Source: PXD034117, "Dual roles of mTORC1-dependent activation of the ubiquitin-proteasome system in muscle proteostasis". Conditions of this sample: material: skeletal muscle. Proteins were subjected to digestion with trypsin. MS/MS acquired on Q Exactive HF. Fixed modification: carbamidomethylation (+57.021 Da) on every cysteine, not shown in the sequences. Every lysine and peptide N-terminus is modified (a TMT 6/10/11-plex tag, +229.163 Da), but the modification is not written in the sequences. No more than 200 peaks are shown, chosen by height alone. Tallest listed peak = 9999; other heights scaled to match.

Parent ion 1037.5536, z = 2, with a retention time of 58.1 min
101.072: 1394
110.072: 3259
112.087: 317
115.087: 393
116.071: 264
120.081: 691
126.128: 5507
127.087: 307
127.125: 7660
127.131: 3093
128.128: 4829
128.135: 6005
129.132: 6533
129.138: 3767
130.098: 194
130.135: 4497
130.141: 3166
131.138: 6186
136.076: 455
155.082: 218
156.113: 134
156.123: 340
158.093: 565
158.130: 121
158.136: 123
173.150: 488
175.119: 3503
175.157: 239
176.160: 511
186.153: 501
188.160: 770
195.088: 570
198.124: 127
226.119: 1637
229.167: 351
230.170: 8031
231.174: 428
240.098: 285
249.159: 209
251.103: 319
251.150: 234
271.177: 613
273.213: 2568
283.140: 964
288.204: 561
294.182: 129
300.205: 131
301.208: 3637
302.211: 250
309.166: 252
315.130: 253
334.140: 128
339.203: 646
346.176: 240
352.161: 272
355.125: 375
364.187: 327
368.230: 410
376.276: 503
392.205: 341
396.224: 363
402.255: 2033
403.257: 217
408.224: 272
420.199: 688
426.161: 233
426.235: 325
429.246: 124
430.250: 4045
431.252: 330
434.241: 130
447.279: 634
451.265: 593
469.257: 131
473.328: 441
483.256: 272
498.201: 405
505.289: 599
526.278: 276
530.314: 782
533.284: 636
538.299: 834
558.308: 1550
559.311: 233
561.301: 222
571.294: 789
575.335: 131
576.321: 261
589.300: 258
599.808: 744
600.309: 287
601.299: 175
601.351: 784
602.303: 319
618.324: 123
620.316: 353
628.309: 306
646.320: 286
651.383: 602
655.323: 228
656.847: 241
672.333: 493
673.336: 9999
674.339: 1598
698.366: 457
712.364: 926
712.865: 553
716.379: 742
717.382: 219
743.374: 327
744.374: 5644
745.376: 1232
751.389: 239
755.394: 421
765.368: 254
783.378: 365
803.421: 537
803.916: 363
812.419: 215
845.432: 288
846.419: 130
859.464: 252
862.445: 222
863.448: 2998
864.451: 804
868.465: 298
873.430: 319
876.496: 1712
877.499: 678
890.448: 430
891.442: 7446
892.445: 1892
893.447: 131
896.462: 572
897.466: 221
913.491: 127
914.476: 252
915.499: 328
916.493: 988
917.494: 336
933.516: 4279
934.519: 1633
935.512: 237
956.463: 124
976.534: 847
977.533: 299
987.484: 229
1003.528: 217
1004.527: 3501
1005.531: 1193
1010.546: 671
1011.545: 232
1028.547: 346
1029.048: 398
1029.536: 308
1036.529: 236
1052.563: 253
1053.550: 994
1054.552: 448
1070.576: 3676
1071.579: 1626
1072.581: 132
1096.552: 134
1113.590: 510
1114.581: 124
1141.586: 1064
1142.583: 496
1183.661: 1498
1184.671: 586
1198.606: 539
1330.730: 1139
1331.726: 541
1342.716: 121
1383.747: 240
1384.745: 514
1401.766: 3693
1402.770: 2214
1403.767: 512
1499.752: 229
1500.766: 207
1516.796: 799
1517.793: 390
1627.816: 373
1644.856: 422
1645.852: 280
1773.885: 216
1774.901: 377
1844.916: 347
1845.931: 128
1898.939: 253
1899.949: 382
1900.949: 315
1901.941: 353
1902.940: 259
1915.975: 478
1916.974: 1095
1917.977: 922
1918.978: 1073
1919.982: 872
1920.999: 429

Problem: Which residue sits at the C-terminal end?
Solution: Arginine, R.

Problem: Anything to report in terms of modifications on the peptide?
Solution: None.

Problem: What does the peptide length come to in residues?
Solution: The peptide has 16 residues.

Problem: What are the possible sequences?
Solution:
1. AEQDAFIHGPQLSYLR [99%]

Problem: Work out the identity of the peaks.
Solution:
673.336  b4
230.170  intact tag
127.125  reporter
891.442  b6
129.132  reporter
131.138  reporter
128.135  reporter
744.374  b5
126.128  reporter
128.128  reporter
130.135  reporter
933.516  y8
430.250  b2
129.138  reporter
1401.766  y12
1070.576  y9
301.208  b1
175.119  y1
1004.527  b7
110.072  imm. H
130.141  reporter
127.131  reporter
863.448  a6
273.213  a1
1402.770  y12 M+1
402.255  a2
892.445  b6 M+1
876.496  y7
226.119  PQ internal
934.519  y8 M+1
1071.579  y9 M+1
674.339  b4 M+1
558.308  b3
1183.661  y10
101.072  imm. Q
745.376  b5 M+1
1005.531  b7 M+1
1330.730  y11
1141.586  b8
1053.550  y9-17
916.493  y8-17
283.140  GPQ internal
712.364  b11^2
976.534  a7
538.299  y4
864.451  a6 M+1
1516.796  y13
571.294  b8^2
530.314  a3
599.808  b9^2
716.379  a5
120.081  imm. F
420.199  HGPQ internal
877.499  y7 M+1
339.203  PQL internal
271.177  y2-17
651.383  y5
451.265  y3
1184.671  y10 M+1
195.088  HG internal
158.093  y1-17
288.204  y2
712.865  b11^2 M+1
1331.726  y11 M+1
1198.606  b9
803.421  b13-18^2
1384.745  y12-17
1403.767  y12 M+2
1113.590  a8
1142.583  b8 M+1
136.076  imm. Y
1054.552  y9-17 M+1
231.174  intact tag M+1
1644.856  y14
1029.048  precursor-18^2 M+1
1517.793  y13 M+1
1774.901  y15 M+1
1627.816  y14-17
396.224  GPQL internal
803.916  b13-18^2 M+1
1028.547  precursor-18^2
917.494  y8-17 M+1
431.252  b2 M+1
915.499  y8-18
364.187  LSY internal
426.235  PQLS internal
873.430  b6-18
251.103  SY internal
112.087  imm. R-17
127.087  GP-28 internal
977.533  a7 M+1
600.309  b9^2 M+1
1645.852  y14 M+1
589.300  PQLSY internal
1052.563  y9-18
315.130  QDA internal
859.464  y7-17
302.211  b1 M+1
346.176  LSY-18 internal
1383.747  y12-18
251.150  IH internal
559.311  b3 M+1
655.323  b4-18
717.382  a5 M+1
155.082  GP internal
403.257  a2 M+1
1773.885  y15
812.419  b13^2
1072.581  y9 M+2
469.257  AFIH internal
893.447  b6 M+2
434.241  y3-17
334.140  DAF internal
198.124  PQ-28 internal

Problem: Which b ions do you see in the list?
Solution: b1, b2, b3, b4, b5, b6, b7, b8, b9, b11 and b13.

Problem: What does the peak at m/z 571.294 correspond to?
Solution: Peak at m/z 571.294, assigned b8^2: the first 8 residues (AEQDAFIH), charge 2+.